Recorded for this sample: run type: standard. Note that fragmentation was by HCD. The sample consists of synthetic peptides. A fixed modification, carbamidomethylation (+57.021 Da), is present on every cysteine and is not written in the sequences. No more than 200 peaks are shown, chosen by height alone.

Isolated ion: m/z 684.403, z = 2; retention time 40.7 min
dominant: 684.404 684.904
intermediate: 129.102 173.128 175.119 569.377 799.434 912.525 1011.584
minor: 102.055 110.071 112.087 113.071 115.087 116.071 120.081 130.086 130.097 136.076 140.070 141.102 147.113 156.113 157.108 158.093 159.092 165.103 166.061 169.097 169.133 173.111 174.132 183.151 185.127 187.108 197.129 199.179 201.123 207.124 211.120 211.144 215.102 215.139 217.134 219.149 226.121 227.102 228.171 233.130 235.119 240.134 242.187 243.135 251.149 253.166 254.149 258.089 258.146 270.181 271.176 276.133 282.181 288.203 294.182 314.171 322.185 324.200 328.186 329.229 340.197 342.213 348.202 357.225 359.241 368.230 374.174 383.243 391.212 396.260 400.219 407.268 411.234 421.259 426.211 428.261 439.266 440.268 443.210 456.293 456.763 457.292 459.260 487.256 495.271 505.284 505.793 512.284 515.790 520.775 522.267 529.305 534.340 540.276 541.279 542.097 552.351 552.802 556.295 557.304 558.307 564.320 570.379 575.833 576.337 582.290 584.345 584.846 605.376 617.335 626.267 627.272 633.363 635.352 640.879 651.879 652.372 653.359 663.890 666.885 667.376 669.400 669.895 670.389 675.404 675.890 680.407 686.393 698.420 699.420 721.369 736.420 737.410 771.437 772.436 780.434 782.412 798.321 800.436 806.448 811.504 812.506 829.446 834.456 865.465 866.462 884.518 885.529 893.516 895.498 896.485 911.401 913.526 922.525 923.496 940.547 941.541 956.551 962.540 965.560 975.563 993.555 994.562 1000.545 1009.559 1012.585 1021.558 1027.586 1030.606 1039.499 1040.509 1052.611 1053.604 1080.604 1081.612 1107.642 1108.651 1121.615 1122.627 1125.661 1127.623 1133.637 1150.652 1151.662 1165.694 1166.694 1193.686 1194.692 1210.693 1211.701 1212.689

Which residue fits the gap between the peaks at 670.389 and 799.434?
The residue matching the gap of 129.045 is glutamate (E), residue mass 129.043.

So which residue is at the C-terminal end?
Arginine, i.e. R.

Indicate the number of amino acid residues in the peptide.
The peptide has 12 residues.

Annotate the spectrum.
imm(E)	102.06
imm(R-NH3)	112.09
int. PA-CO	141.10
y1-H2O	157.11
y1-NH3	158.09
int. PA	169.10
a2	173.13
a2 iso1	174.13
y1	175.12
int. LP-CO	183.15
int. AI	185.13
b2	201.12
int. LP	211.14
int. EL-CO	215.14
int. EL	243.14
y2-NH3	271.18
int. LPA	282.18
y2	288.20
int. AEL	314.17
a3	329.23
b3-NH3	340.20
y3-NH3	342.21
b3	357.23
y3	359.24
b7-H2O^2	391.21
b7^2	400.22
b4-NH3	411.23
b4	428.26
y4-NH3	439.27
y4-NH3 iso1	440.27
int. AELE	443.21
y4	456.29
b8^2	456.76
y4 iso1	457.29
b9^2	505.28
b5-NH3	540.28
b5-NH3 iso1	541.28
y5-NH3	552.35
b5	557.30
b5 iso1	558.31
y5	569.38
y5 iso1	570.38
y10-NH3^2	575.83
y10-NH3^2 iso1	576.34
y10^2	584.35
y10^2 iso1	584.85
b6-H2O	652.37
b6-NH3	653.36
b6	670.39
prec-H2O^2	675.40
prec-NH3^2	675.89
y6-H2O	680.41
prec^2	684.40
prec^2 iso1	684.90
y6	698.42
y6 iso1	699.42
a7	771.44
a7 iso1	772.44
b7-NH3	782.41
b7	799.43
b7 iso1	800.44
y7	811.50
y7 iso1	812.51
y8	940.55
b9	1009.56
y9	1011.58
y9 iso1	1012.59
a10	1052.61
b10	1080.60
b10 iso1	1081.61
y10-NH3	1150.65
y10-NH3 iso1	1151.66
a11	1165.69
a11 iso1	1166.69
b11	1193.69
b11 iso1	1194.69

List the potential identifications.
1. SLRAELELPAIR | high, 99%

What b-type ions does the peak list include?
b2, b3, b4, b5, b6, b7, b8, b9, b10 and b11.

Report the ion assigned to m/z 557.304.
m/z 557.304, ion b5, the first 5 residues (SLRAE), charge 1+.

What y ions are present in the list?
y1, y2, y3, y4, y5, y6, y7, y8, y9 and y10.